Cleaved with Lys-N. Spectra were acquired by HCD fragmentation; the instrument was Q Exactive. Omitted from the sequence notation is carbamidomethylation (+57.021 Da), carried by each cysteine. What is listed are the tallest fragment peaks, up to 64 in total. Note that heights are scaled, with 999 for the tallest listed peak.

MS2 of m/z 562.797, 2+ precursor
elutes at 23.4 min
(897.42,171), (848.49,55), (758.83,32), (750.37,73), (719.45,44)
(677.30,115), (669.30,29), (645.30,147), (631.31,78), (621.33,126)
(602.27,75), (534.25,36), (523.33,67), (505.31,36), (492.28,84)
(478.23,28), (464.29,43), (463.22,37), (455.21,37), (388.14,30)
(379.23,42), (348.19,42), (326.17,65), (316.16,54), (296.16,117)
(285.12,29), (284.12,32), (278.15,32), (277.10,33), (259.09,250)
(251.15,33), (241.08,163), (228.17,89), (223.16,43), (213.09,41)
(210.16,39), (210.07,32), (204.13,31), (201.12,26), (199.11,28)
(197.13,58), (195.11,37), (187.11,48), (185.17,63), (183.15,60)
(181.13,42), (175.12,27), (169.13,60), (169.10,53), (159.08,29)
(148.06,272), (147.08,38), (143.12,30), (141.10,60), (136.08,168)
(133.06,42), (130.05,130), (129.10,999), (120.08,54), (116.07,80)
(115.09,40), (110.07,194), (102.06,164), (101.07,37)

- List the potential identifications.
  KVPPTPVEEE (0.99)

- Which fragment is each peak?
  - 148.06: y1
- 277.10: y2
- 602.27: y5
- 897.42: y8
- 228.17: b2
- 523.33: b5
- 719.45: b7
- 848.49: b8
- 130.05: y1-H2O
- 259.09: y2-H2O
- 388.14: y3-H2O
- 210.16: b2-H2O
- 505.31: b5-H2O
- 278.15: internal PPT-H2O
- 296.16: internal PPT
- 326.17: internal PVE
- 455.21: internal PVEE
- 492.28: internal PPTPV
- 621.33: internal PPTPVE
- 102.06: imm(E)